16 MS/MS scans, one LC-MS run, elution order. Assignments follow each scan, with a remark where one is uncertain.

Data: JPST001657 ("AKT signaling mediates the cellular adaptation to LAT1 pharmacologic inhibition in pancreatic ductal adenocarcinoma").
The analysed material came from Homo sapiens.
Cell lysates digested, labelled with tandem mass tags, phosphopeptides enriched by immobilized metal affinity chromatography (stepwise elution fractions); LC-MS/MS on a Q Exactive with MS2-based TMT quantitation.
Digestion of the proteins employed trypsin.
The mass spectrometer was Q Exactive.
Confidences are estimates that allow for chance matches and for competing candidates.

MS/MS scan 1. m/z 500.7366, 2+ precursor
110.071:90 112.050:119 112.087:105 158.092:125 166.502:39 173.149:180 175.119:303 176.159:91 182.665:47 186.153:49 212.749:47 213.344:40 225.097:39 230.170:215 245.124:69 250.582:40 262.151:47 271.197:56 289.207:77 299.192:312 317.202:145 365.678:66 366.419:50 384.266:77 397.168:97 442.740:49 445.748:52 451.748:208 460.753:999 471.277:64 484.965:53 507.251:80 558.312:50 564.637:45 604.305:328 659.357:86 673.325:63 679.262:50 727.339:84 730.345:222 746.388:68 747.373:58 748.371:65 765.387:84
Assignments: y6 (604.305); y1 (175.119); tag ion (230.170); precursor-H3PO4²⁺ (451.748); y1-NH3 (158.092); immonium R-NH3 (112.087); b1 (397.168); y5 (507.251); y2-NH3 (245.124); y2 (262.151)
Putative peptide: [TMT6plex]-S[Phospho]PGSTSR
How sure: 98%
Runners-up: none found
Precursor mass error: -0.3 ppm; Organism: Homo sapiens; Neutral mass: 999.459 Da

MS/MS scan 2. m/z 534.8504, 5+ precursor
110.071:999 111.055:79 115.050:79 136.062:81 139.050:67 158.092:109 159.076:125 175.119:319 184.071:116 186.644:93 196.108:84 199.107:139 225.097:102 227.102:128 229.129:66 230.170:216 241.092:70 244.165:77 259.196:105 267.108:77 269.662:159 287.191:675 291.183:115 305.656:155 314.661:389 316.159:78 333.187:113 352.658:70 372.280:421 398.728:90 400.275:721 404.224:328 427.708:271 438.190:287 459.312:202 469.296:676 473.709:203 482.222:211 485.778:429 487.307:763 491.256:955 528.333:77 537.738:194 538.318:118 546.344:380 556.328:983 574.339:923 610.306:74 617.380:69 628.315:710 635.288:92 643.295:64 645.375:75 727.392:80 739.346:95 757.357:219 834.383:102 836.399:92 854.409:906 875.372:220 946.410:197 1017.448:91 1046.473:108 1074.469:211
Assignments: immonium H (110.071); b4-H2O (556.328); y5 (491.256); b4 (574.339); y8 (854.409); b3 (487.307); b2 (400.275); y6 (628.315); b3-H2O (469.296); b1 (287.191); a2 (372.280); y6²⁺ (314.661); a4 (546.344); y4 (404.224); y1 (175.119); y8²⁺ (427.708); y7 (757.357); tag ion (230.170); a3 (459.312); y6-H2O²⁺ (305.656); internal-PE-CO (199.107); internal-PE (227.102); internal-SA (159.076); y3 (333.187); y1-NH3 (158.092); a1 (259.196); internal-HS (225.097); y7-H2O (739.346); y8-H2O (836.399); internal-PHRED (635.288); internal-GG (115.050); y3-NH3 (316.159); internal-EH (267.108); b5 (645.375); y6-H2O (610.306); a5 (617.380); y2-NH3 (229.129)
Putative peptide: [TMT6plex]-GLSSAGGGS[Phospho]PHREDAQPEHSASAR
How sure: 99%
Runners-up: none found
Precursor mass error: +0.4 ppm; Organism: Homo sapiens; Neutral mass: 2669.216 Da

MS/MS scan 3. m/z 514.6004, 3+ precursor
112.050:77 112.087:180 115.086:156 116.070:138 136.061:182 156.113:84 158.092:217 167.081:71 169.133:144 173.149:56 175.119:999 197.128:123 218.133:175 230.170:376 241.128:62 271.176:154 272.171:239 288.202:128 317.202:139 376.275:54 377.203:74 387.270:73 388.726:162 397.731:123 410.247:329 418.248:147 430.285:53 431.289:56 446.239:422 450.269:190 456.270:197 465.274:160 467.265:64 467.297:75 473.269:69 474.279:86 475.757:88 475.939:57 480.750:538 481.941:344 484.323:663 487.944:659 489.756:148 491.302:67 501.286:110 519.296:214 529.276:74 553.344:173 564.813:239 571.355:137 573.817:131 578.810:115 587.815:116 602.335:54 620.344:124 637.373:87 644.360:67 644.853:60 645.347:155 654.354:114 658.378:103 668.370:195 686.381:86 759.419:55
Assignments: y1 (175.119); y4 (484.323); b7-H3PO4²⁺ (480.750); b6²⁺ (446.239); tag ion (230.170); precursor-H3PO4³⁺ (481.941); y1-NH3 (158.092); b3 (519.296); y6-H3PO4 (668.370); immonium R-NH3 (112.087); y5-H3PO4 (553.344); b5²⁺ (388.726); y2-NH3 (271.176); b2 (418.248); internal-PV-CO (169.133); b1 (317.202); y2 (288.202); b4 (620.344); internal-PV (197.128); b9-H3PO4²⁺ (578.810); b3-H2O (501.286); y4-NH3 (467.297); b8-H3PO4²⁺ (529.276); y3 (387.270); a3 (491.302); b5-NH3 (759.419); b4-H2O (602.335)
Putative peptide: [TMT6plex]-STTTRDS[Phospho]PVLR
How sure: 99%
Runners-up: none found
Precursor mass error: -1.3 ppm; Organism: Homo sapiens; Neutral mass: 1540.779 Da

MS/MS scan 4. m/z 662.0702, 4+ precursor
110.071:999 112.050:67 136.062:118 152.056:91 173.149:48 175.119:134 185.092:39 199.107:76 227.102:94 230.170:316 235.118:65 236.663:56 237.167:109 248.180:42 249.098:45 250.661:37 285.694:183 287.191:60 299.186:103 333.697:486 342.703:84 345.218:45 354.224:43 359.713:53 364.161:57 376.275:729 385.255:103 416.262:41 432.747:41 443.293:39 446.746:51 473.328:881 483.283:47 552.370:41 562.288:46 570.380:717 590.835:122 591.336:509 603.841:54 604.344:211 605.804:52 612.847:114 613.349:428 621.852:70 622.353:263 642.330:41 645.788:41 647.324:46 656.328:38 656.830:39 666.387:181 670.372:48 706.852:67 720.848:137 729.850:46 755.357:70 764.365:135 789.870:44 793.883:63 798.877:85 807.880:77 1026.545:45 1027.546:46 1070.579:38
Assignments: immonium H (110.071); y2 (473.328); y1 (376.275); y3 (570.380); b5-H3PO4²⁺ (333.697); tag ion (230.170); y3²⁺ (285.694); b5-H3PO4 (666.387); b13-H3PO4²⁺ (720.848); b5 (764.365); y2²⁺ (237.167); b4²⁺ (299.186); internal-PE (227.102); b15-H3PO4²⁺ (807.880); internal-PE-CO (199.107); internal-HP (235.118); b1 (287.191); internal-PEH (364.161); b11-H3PO4²⁺ (605.804); b7-H3PO4²⁺ (446.746); b3-NH3 (483.283); b10-H3PO4²⁺ (562.288); y4²⁺ (354.224); b11-H2O²⁺ (645.788); y3-H2O (552.370); b2 (443.293); b12-H3PO4²⁺ iso1 (656.830); internal-SP (185.092); b12-H3PO4²⁺ (656.328); b3²⁺ (250.661)
Putative peptide: [TMT6plex]-GRGPS[Phospho]PEGSSSTESSPEHPPK[TMT6plex]
How sure: 98%
Runners-up: none found
Precursor mass error: -0.7 ppm; Organism: Homo sapiens; Neutral mass: 2644.252 Da

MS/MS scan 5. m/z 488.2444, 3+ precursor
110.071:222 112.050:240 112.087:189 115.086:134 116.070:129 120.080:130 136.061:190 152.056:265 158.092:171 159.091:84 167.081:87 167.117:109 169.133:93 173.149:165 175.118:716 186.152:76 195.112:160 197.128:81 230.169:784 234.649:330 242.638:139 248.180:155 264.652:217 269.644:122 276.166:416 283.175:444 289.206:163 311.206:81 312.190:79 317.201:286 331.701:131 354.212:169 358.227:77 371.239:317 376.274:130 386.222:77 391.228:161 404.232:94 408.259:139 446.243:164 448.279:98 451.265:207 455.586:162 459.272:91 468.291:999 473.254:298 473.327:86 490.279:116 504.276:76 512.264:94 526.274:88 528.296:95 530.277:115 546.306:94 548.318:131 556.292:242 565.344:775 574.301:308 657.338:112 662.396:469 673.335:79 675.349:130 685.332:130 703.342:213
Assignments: y4 (468.291); tag ion (230.169); y5 (565.344); y1 (175.118); y6 (662.396); y5²⁺ (283.175); y4²⁺ (234.649); y3 (371.239); b4-H3PO4 (574.301); b3-H3PO4 (473.254); b1 (317.201); b5-H3PO4 (703.342); y4-NH3 (451.265); immonium R-NH3 (112.087); y1-NH3 (158.092); y3-NH3 (354.212); a1 (289.206); precursor-H3PO4³⁺ (455.586); internal-PP (195.112); y5-NH3 (548.318); y6²⁺ (331.701); internal-PP-CO (167.117); b2 (404.232); internal-PV-CO (169.133); internal-PV (197.128); b2-H2O (386.222)
Putative peptide: [TMT6plex]-SSS[Phospho]TEPPPPVR
How sure: 70%
Runners-up: [TMT6plex]-SSST[Phospho]EPPPPVR 20%; [TMT6plex]-SS[Phospho]STEPPPPVR 5%
Organism: Homo sapiens; Neutral mass: 1461.711 Da

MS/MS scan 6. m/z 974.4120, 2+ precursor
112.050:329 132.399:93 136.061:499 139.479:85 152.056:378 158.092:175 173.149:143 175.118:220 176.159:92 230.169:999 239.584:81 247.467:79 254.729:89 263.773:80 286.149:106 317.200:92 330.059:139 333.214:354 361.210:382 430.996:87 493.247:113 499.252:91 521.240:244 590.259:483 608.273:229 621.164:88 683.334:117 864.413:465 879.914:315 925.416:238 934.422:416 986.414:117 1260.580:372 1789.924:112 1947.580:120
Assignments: tag ion (230.169); b3-H3PO4 (590.259); y9 (864.413); b1 (361.210); y13 (1260.580); a1 (333.214); b2 (521.240); precursor-H3PO4²⁺ (925.416); y1 (175.118); y1-NH3 (158.092); a2 (493.247); y2-NH3 (286.149)
Putative peptide: [TMT6plex]-MC[Carbamidomethyl]S[Phospho]PSPDATSGTGSQR
How sure: 85%
Runners-up: [TMT6plex]-MC[Carbamidomethyl]SPS[Phospho]PDATSGTGSQR 5%
Precursor mass error: +1.4 ppm; Organism: Homo sapiens; Neutral mass: 1946.809 Da

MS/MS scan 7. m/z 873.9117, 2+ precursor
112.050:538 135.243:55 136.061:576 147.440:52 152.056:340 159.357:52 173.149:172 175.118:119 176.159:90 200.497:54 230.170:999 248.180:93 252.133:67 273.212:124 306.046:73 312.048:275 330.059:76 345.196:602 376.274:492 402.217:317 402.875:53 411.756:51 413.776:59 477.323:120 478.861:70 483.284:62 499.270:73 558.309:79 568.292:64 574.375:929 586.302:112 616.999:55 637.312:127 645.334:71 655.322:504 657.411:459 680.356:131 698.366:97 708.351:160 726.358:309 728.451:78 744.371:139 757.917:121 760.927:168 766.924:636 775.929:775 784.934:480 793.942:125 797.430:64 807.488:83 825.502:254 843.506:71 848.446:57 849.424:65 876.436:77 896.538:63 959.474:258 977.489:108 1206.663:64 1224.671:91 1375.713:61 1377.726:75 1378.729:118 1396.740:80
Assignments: tag ion (230.170); y3 (574.375); b1 (345.196); b5-H3PO4 (655.322); y1 (376.274); y4-H3PO4 (657.411); b2 (402.217); b6-H3PO4 (726.358); y6-H3PO4 (825.502); y2 (477.323); b4 (586.302); y7-NH3 (977.489); a4 (558.309); y5-H3PO4 (728.451); b3 (499.270); b4-H2O (568.292); y7-H3PO4 (896.538)
Putative peptide: [TMT6plex]-DGPSS[Phospho]APAT[Phospho]PTK[TMT6plex]
How sure: 95%
Runners-up: none found
Precursor mass error: +2.5 ppm; Organism: Homo sapiens; Neutral mass: 1745.809 Da

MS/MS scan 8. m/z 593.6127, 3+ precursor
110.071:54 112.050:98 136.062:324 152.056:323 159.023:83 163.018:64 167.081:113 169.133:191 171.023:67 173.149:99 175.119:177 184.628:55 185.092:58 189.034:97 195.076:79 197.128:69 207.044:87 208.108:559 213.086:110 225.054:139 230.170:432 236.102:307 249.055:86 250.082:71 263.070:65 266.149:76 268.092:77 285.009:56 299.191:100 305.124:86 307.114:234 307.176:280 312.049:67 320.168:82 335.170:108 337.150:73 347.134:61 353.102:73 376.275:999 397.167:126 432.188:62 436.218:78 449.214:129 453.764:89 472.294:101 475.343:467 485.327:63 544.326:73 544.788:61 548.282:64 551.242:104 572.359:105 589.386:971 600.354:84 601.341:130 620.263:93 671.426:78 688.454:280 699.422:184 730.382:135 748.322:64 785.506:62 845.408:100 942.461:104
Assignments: tag ion (230.170); y1 (175.119); y8 (730.382); y7 (601.341); b1 (397.167); y10 (942.461); b3 (551.242); y9 (845.408); b4-H2O (620.263); b5-H2O (748.322)
Putative peptide: [TMT6plex]-S[Phospho]PGSQAPDEGAGGALR
How sure: 90%
Runners-up: none found
Precursor mass error: -2.0 ppm; Organism: Homo sapiens; Neutral mass: 1777.816 Da

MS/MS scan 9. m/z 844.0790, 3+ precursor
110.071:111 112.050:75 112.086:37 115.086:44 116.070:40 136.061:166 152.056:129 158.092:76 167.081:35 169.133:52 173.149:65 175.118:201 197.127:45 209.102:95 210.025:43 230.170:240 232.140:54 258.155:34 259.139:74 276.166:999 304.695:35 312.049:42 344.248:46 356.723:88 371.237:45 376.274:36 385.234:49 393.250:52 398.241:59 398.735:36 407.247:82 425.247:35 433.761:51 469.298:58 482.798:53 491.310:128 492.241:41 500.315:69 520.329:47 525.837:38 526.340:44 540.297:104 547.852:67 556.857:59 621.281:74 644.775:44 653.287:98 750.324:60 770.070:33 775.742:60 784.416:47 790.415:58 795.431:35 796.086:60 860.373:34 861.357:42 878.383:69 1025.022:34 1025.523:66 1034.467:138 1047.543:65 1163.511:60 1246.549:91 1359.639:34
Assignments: y2 (276.166); tag ion (230.170); y1 (175.118); y9 (1034.467); y11-CH4SO (1246.549); b4-H3PO4²⁺ (356.723); b5-H3PO4²⁺ (407.247); y1-NH3 (158.092); y2-NH3 (259.139); y5 (621.281); y7 (878.383); y10 (1163.511); y6 (750.324); internal-PV-CO (169.133); internal-PV (197.127); y7-NH3 (861.357); y4 (492.241); immonium R-NH3 (112.086); y2-H2O (258.155); y12-CH4SO (1359.639); y7-H2O (860.373)
Putative peptide: [TMT6plex]-RRTS[Phospho]TPVIM[Oxidation]EGVQEETDTR
How sure: 60%
Runners-up: [TMT6plex]-RRT[Phospho]STPVIM[Oxidation]EGVQEETDTR 25%; [TMT6plex]-RRTST[Phospho]PVIM[Oxidation]EGVQEETDTR 10%
Organism: Homo sapiens; Neutral mass: 2529.215 Da

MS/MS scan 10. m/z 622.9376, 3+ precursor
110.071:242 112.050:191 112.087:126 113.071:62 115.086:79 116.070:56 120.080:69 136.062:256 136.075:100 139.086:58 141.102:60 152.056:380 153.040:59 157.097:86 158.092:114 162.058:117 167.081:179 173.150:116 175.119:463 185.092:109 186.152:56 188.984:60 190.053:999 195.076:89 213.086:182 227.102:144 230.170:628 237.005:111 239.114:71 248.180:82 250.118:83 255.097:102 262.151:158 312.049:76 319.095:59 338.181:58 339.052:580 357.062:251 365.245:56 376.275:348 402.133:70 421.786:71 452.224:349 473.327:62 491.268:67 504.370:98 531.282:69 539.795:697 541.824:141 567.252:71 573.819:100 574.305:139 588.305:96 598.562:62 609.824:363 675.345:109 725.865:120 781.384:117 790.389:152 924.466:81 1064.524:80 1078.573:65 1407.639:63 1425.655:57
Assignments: b1 (190.053); y7²⁺ (539.795); tag ion (230.170); y1 (175.119); y9-H3PO4²⁺ (609.824); y3 (452.224); y12-H3PO4²⁺ (790.389); y8-H3PO4²⁺ (574.305); immonium R-NH3 (112.087); y11-H3PO4²⁺ (725.865); a1 (162.058); y1-NH3 (158.092); y10-H3PO4²⁺ (675.345); b2-CH4SO (255.097); immonium Y (136.075); y4 (567.252); b3-H2O (402.133); y7-NH3²⁺ (531.282); y6²⁺ (491.268); y7 (1078.573); b2 (319.095); y2 (338.181)
Putative peptide: [Acetyl]-M[Oxidation]ETMAS[Phospho]PGK[TMT6plex]DNYR
How sure: 99%
Runners-up: none found
Precursor mass error: +1.0 ppm; Organism: Homo sapiens; Neutral mass: 1865.791 Da

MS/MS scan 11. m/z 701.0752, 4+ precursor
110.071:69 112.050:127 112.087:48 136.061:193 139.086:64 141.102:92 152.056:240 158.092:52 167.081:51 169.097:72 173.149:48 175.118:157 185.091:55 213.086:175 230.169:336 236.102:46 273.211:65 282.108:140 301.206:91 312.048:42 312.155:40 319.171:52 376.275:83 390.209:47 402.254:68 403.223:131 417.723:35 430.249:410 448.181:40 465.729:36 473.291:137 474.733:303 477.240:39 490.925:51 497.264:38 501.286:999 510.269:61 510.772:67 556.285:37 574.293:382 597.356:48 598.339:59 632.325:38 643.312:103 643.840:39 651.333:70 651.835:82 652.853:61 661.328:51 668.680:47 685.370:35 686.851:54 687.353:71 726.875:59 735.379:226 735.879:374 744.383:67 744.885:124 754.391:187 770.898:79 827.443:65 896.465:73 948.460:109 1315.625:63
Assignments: b3 (501.286); b2 (430.249); y6 (574.293); y13-H3PO4²⁺ iso1 (735.879); tag ion (230.169); y13-H3PO4²⁺ (735.379); b6-H3PO4 (754.391); internal-PD (213.086); y1 (175.118); a3 (473.291); y7-H3PO4 (643.312); internal-AP-CO (141.102); b1 (301.206); y11-H3PO4²⁺ iso1 (651.835); y14-H3PO4²⁺ (770.898); internal-AP (169.097); y12-H3PO4²⁺ iso1 (687.353); y11-H3PO4²⁺ (651.333); a2 (402.254); internal-PAGK[TMT6plex]ED (827.443); a1 (273.211); b4 (598.339); internal-PS (185.091); y12-H3PO4²⁺ (686.851); y3 (319.171); y1-NH3 (158.092); internal-PS-H2O (167.081); immonium R-NH3 (112.087); y4 (390.209); internal-PDV (312.155); y5 (477.240); y6-H2O (556.285); b5 (685.370)
Putative peptide: [TMT6plex]-AEAPSS[Phospho]PDVAPAGK[TMT6plex]EDS[Phospho]PSASGR
How sure: 95%
Runners-up: none found
Precursor mass error: -0.2 ppm; Organism: Homo sapiens; Neutral mass: 2800.272 Da

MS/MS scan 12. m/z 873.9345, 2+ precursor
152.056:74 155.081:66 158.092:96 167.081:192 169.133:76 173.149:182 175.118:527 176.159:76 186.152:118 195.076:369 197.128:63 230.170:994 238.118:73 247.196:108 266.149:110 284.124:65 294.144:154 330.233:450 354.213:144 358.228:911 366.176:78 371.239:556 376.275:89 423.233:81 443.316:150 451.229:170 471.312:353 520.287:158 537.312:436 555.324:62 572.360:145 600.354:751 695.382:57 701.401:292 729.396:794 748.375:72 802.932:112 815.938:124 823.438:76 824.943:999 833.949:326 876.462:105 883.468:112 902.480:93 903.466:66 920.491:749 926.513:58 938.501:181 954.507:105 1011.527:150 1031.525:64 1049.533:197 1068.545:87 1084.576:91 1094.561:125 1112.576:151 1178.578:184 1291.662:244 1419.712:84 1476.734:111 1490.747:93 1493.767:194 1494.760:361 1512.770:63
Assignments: precursor-H3PO4²⁺ (824.943); tag ion (230.170); b1 (358.228); b4 (729.396); b3 (600.354); y10-H3PO4 (920.491); y3 (371.239); y1 (175.118); a1 (330.233); y5-H3PO4 (537.312); b2 (471.312); a4 (701.401); y13-H3PO4 (1291.662); y11-H3PO4 (1049.533); y12-H3PO4 (1178.578); b9 (1112.576); a2 (443.316); b8 (1011.527); a3 (572.360); y3-NH3 (354.213); b9-H2O (1094.561); b6 (883.468); b7 (954.507); y1-NH3 (158.092); a9 (1084.576); y9-H3PO4 (823.438); internal-PV-CO (169.133); internal-PG (155.081); internal-EPG (284.124); internal-PV (197.128); a7 (926.513); y7-H3PO4 (695.382)
Putative peptide: [TMT6plex]-QLEEPGAGTPS[Phospho]PVR
How sure: 95%
Runners-up: none found
Precursor mass error: -0.4 ppm; Neutral mass: 1745.854 Da

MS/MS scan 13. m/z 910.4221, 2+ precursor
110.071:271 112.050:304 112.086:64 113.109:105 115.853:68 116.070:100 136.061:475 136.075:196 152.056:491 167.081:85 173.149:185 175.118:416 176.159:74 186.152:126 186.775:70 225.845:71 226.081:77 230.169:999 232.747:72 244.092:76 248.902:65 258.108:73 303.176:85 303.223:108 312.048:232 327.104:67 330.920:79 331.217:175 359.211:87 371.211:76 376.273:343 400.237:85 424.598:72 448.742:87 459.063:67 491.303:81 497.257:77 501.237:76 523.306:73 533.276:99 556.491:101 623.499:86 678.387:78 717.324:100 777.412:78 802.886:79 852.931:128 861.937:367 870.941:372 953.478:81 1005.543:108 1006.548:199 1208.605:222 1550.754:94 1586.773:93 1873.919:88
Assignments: tag ion (230.169); y1 (175.118); immonium Y (136.075); b1 (331.217); y8 (1005.543); a1 (303.223); b5-H3PO4 (717.324); b3 (533.276); y2 (303.176); b2-H2O (400.237); y5 (678.387); immonium R-NH3 (112.086)
Putative peptide: [TMT6plex]-TSDS[Phospho]DQQAYLVQR
How sure: 98%
Runners-up: none found
Precursor mass error: -3.1 ppm; Organism: Homo sapiens; Neutral mass: 1818.830 Da

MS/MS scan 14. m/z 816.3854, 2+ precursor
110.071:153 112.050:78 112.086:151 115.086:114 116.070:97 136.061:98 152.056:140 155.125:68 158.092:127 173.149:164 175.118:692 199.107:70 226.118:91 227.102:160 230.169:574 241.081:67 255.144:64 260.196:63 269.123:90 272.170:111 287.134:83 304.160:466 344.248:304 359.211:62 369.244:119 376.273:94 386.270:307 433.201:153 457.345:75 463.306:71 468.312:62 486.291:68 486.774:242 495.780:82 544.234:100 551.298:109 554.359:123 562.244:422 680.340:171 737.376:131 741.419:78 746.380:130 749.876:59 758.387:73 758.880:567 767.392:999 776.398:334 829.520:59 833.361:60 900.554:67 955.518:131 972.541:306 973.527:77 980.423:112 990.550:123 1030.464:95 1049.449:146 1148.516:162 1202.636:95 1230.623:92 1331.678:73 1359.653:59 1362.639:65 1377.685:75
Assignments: precursor-H3PO4²⁺ (767.392); y1 (175.118); tag ion (230.169); y2 (304.160); y4 (562.244); b1 (386.270); b7-H3PO4 (972.541); b7-H3PO4²⁺ (486.774); b10-H3PO4²⁺ (680.340); y10-H3PO4 (1148.516); y3 (433.201); immonium R-NH3 (112.086); y9-H3PO4 (1049.449); y1-NH3 (158.092); b3-H3PO4 (554.359); y8 (980.423); b8-H3PO4²⁺ (551.298); y4-H2O (544.234); b9-H3PO4 (1230.623); y2-NH3 (287.134); a2 (457.345); b2-NH3 (468.312); y7 (833.361)
Putative peptide: [TMT6plex]-RVS[Phospho]FGVDEEER
How sure: 99%
Runners-up: none found
Precursor mass error: +0.5 ppm; Organism: Homo sapiens; Neutral mass: 1630.756 Da

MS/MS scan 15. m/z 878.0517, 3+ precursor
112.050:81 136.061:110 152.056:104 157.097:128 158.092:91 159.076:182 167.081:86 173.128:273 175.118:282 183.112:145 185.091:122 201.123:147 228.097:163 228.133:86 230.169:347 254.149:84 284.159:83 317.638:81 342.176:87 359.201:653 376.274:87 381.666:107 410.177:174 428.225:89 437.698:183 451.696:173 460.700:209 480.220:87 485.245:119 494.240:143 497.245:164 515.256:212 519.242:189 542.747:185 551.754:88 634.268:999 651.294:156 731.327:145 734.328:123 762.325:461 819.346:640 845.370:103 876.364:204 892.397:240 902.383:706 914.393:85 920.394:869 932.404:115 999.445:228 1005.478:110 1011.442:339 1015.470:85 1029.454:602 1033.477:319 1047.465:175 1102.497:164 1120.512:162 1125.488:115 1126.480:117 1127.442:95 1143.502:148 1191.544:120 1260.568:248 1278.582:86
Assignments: b3 (634.268); b6 (920.394); b6-H2O (902.383); y3 (359.201); b5 (819.346); y10-H3PO4 (1029.454); b4 (762.325); tag ion (230.169); b7 (1033.477); y1 (175.118); internal-LS-CO (173.128); b10-H2O (1260.568); a6 (892.397); y5-H3PO4 (515.256); b2 (519.242); internal-GT (159.076); b8-H2O (1102.497); b8 (1120.512); y11-H3PO4 (1143.502); internal-LS (201.123); y7-H3PO4 (731.327); internal-LS-H2O (183.112); internal-PS-CO (157.097); a4 (734.328); internal-PS (185.091); b9 (1191.544); y9-H3PO4 (932.404); a7 (1005.478); y8-H3PO4 (845.370); y1-NH3 (158.092); y4-H3PO4 (428.225); y3-NH3 (342.176); internal-PS-H2O (167.081); internal-LN (228.133); b10 (1278.582); b7-H2O (1015.470)
Putative peptide: [TMT6plex]-EC[Carbamidomethyl]DQGTLSASLNPSNSESS[Phospho]PSR
How sure: 95%
Runners-up: none found
Precursor mass error: +0.4 ppm; Organism: Homo sapiens; Neutral mass: 2631.133 Da

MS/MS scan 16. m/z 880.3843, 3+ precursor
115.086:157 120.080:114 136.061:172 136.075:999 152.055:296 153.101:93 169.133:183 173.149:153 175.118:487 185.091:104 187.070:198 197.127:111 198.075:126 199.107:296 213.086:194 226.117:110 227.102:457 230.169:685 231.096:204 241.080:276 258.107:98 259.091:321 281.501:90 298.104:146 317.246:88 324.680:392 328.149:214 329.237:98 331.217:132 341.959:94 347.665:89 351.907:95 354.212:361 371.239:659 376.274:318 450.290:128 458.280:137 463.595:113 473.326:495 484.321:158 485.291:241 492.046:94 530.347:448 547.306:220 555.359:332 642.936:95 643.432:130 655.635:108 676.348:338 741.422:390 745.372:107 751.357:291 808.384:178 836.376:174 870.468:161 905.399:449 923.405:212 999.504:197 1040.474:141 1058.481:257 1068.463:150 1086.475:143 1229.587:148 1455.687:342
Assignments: immonium Y (136.075); tag ion (230.169); y3 (371.239); y1 (175.118); y7 (741.422); y3-NH3 (354.212); y13 (1455.687); b4-H3PO4 (676.348); y5 (555.359); b3-H3PO4 (547.306); internal-PET (328.149); b6-H3PO4 (923.405); y9 (999.504); b5-H3PO4 (836.376); y8 (870.468); y4 (484.321); y11 (1229.587); b7-H3PO4 (1086.475); b1 (331.217); a2 (450.290); immonium F (120.080); internal-GEA (258.107)
Putative peptide: [TMT6plex]-TFS[Phospho]EC[Carbamidomethyl]SYPETEEEGEALPVR
How sure: 95%
Runners-up: none found
Precursor mass error: -1.4 ppm; Organism: Homo sapiens; Neutral mass: 2638.131 Da